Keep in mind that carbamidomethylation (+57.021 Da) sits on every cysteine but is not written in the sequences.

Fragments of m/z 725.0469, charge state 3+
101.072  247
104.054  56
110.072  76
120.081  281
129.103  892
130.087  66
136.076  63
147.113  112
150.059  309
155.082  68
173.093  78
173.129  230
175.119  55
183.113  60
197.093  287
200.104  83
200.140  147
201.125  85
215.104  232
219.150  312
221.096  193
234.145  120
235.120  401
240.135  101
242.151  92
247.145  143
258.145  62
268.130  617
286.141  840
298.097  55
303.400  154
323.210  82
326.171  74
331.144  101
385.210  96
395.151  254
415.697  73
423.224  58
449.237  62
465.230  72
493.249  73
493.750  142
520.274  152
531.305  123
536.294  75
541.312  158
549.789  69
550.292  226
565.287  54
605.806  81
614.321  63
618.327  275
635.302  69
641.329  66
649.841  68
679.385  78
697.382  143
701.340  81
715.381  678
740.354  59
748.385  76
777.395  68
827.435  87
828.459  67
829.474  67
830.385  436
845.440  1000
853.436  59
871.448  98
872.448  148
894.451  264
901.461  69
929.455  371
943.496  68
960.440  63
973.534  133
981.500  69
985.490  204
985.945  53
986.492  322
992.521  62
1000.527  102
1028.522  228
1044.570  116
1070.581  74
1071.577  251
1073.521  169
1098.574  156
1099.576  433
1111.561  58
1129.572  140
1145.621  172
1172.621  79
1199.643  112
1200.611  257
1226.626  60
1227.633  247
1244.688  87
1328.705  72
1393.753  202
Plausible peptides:
1. RGEVVCEVVTAKPLDASQSK, 90%
Monoisotopic mass: 2172.1209 Da
Intensity explained: 44%
Cleavage: one end was not made by the enzyme
Order taken from the database: R1-V5, S17-Q18
Assignments: {"147.113": "y1+", "234.145": "y2+", "449.237": "y4+", "520.274": "y5+", "635.302": "y6+", "748.385": "y7+", "845.440": "y8+", "423.224": "y8++", "973.534": "y9+", "1044.570": "y10+", "1145.621": "y11+", "1244.688": "y12+", "541.312": "b5+", "701.340": "b6+", "830.385": "b7+", "415.697": "b7++", "929.455": "b8+", "465.230": "b8++", "1028.522": "b9+", "1129.572": "b10+", "565.287": "b10++", "1200.611": "b11+", "1328.705": "b12+", "827.435": "b15++", "129.103": "y1-H2O+", "130.087": "y1-NH3+", "173.093": "y3-NH3++", "1111.561": "b10-H2O+", "901.461": "a8+", "1000.527": "a9+", "1172.621": "a11+", "268.130": "GEV-H2O internal", "286.141": "GEV internal", "326.171": "PLD internal", "385.210": "GEVV internal", "101.072": "imm. Q"}

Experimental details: Organism(s): Drosophila melanogaster. Larvae grown on holidic food with light or isotope-labelled serine; total larval proteins reduced, alkylated, trypsin-digested, desalted on C18; LC-MS/MS on Q Exactive HF. The protein sample was treated with trypsin for digestion. MS2 fragmentation method: HCD.